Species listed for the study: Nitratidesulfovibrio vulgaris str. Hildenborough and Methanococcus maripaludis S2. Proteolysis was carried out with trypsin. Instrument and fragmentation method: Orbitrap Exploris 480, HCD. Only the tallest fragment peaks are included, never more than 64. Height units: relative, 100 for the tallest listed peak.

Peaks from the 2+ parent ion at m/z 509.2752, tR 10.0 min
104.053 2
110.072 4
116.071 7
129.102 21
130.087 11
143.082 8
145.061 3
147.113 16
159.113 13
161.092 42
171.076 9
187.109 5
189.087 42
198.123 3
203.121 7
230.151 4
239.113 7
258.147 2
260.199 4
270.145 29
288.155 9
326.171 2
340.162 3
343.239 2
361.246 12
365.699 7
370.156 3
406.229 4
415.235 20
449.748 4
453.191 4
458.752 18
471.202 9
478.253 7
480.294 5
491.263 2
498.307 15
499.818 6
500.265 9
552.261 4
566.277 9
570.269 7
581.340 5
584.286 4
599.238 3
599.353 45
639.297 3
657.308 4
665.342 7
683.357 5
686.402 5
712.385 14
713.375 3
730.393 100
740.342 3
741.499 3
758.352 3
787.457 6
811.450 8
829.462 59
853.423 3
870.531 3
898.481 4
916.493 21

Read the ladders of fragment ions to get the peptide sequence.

In neutral form, the 2+ precursor at m/z 509.2752 has a mass of 1016.536 Da.

Reading from the C-terminal end, the y series starts at water plus a proton (19.018):
y1 147.113: +128.095 = K
y2 260.199: +113.086 = L/I
y3 361.246: +101.047 = T
y4 498.307: +137.061 = H
y5 599.353: +101.046 = T
y6 730.393: +131.040 = M
y7 829.462: +99.069 = V
y8 916.493: +87.031 = S
From the last y ion to the whole peptide (MH+): 101.05 = T

From a start of one proton (1.007), the b ions read from the N-terminal end:
b2 189.087: +188.080 = perhaps G + M, or S + T (order unknown)
b3 288.155: +99.068 = V
b? 657.308: +369.153 = a stretch of undetermined residues
b? 758.352: +101.044 = T
From the final b ion to the full peptide (MH+, water subtracted): 241.18 = perhaps K + L/I (order unknown)

TSVMTHTIK matches; calculated mass 1016.532 Da. Note that the steps do not separate L from I.

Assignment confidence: very strong
Peaks accounted for:
ion	m/z
immonium M	104.053
immonium H	110.072
y1-H2O	129.102
y1-NH3	130.087
y1	147.113
SV-CO internal	159.113
a2	161.092
b2-H2O	171.076
SV internal	187.109
b2	189.087
TH internal	239.113
y2	260.199
b3-H2O	270.145
b3	288.155
THT internal	340.162
y3-H2O	343.239
y3	361.246
y6²⁺	365.699
MTH internal	370.156
y7-H2O²⁺	406.229
y7²⁺	415.235
y8-H2O²⁺	449.748
y8²⁺	458.752
MTHT internal	471.202
y4-H2O	480.294
y4	498.307
p-H2O²⁺	500.265
y5-H2O	581.340
y5	599.353
b6-H2O	639.297
b6	657.308
y6-H2O	712.385
y6	730.393
b7-H2O	740.342
b7	758.352
y7-H2O	811.450
y7	829.462
b8-H2O	853.423
y8-H2O	898.481
y8	916.493